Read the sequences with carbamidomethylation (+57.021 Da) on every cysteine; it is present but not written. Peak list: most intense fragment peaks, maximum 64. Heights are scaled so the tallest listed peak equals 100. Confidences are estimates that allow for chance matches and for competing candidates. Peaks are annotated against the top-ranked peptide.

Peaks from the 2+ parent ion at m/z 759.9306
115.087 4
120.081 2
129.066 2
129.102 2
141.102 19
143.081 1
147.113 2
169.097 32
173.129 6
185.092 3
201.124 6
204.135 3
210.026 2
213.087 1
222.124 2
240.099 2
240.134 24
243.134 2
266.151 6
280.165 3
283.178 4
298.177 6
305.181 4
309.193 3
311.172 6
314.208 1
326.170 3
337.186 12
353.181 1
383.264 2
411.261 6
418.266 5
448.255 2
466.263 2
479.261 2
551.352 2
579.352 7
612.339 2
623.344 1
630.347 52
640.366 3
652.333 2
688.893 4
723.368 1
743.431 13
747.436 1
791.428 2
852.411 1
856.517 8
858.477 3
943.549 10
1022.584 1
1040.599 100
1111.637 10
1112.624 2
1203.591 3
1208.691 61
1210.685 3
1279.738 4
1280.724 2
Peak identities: 147.11 [y1], 204.14 [y2], 305.18 [y3], 418.27 [y4], 630.35 [y6], 743.43 [y7], 856.52 [y8], 943.55 [y9], 1040.60 [y10], 1111.64 [y11], 1208.69 [y12], 1279.74 [y13], 640.37 [y13++], 688.89 [y14++], 143.08 [b2], 240.13 [b3], 311.17 [b4], 479.26 [b6], 129.10 [y1-H2O], 612.34 [y6-H2O], 1022.58 [y10-H2O], 222.12 [b3-H2O], 115.09 [a2], 283.18 [a4], 141.10 [internal-AP-CO], 169.10 [internal-AP], 173.13 [internal-SL-CO], 185.09 [internal-PS], 201.12 [internal-SL], 213.09 [internal-PD], 266.15 [internal-PAP], 280.17 [internal-PSL-H2O], 298.18 [internal-PSL], 314.21 [internal-SLL], 326.17 [internal-LPD], 337.19 [internal-APAP], 353.18 [internal-PAPS], 411.26 [internal-PSLL], 466.26 [internal-PAPSL], 579.35 [internal-PAPSLL], 623.34 [internal-PSLLPD]
Possible sequences:
#1 AAPAPAPSLLPDLTGK (confidence 99%)
PTMs: none
Elemental formula: C69H115N17O21
Theoretical neutral mass: 1517.8453 Da
Mass error: +0.9 ppm
Share of listed intensity explained: 92%
Neutral mass: 1517.847 Da

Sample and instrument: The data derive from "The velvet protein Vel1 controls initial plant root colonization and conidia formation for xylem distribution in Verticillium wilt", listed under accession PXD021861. The biological source of the sample is Verticillium dahliae JR2. Experimental condition: strain: JR2; material: mycelium; medium: potato dextrose medium; time: 72 h growth; extract: GFP-Trap affinity pull-down. The peptides result from digestion with trypsin. Instrument = Q Exactive HF. Fragment m/z values are singly charged equivalents where a charge could be assigned, and as recorded otherwise.